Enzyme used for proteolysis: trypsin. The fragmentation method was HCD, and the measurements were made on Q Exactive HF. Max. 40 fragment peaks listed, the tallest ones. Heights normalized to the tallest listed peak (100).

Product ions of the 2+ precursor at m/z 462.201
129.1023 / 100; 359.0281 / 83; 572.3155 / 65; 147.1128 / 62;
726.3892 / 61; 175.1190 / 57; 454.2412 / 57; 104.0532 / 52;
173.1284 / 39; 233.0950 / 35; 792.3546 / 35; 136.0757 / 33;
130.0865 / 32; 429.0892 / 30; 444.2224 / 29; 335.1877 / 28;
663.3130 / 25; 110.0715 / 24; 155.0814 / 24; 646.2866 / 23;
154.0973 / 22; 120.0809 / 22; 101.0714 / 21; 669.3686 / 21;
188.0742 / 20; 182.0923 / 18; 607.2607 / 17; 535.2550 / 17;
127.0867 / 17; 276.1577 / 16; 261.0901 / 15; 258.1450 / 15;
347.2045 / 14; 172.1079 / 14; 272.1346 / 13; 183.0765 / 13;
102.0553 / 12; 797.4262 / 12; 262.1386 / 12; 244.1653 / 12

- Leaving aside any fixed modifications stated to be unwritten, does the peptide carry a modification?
  Yes, record carbamidomethylation on C4.

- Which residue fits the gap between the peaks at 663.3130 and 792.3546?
  The difference is 129.0416, which corresponds to glutamate (E), residue mass 129.0426.

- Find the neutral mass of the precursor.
  922.387 Da, i.e. (m/z − 1.00728) × 2.

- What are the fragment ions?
  immonium Q 101.0714, immonium E 102.0553, immonium M 104.0532, y1-H2O 129.1023, y1-NH3 130.0865, y1 147.1128, a2 233.0950, y2-H2O 258.1450, b2 261.0901, y2 276.1577, y4 535.2550, y5-NH3 646.2866, y5 663.3130, y6 792.3546

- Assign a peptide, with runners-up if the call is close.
  MEQC[+57.0215]VEK
Match confidence: 0.99

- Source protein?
  Ras-related protein Rab-27B (RAB27B, O00194), residues 185 to 191.